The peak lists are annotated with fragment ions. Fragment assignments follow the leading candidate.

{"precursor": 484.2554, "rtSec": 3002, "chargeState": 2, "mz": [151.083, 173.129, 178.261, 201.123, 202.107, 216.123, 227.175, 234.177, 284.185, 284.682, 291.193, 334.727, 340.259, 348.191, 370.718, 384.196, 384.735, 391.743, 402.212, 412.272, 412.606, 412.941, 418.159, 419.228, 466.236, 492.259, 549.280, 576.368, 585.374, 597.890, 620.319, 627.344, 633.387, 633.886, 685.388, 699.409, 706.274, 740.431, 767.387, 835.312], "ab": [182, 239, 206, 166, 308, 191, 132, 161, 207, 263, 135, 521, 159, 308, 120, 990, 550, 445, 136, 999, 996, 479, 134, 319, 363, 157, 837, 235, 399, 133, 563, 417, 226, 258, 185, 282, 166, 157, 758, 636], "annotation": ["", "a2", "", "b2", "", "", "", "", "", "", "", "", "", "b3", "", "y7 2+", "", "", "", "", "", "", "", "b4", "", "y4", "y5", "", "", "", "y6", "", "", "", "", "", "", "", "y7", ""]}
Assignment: SLFAGGM(ox)LR [near certain]
Elemental formula: C42H70N12O12S; Monoisotopic mass: 966.4957 Da; Matched intensity: 31%; Organism: Homo sapiens; Precursor neutral mass: 966.496 Da

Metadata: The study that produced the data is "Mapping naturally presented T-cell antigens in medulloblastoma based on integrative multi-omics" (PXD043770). The sample was sourced from Homo sapiens. Sample details: material: brain tumor tissue; clinical group: medulloblastoma; extract: HLA class I immunoprecipitation (W6/32). Keep in mind that nobody digested this sample with a protease before measuring it. For these measurements the instrument was Orbitrap Fusion Lumos and fragmentation was done by CID.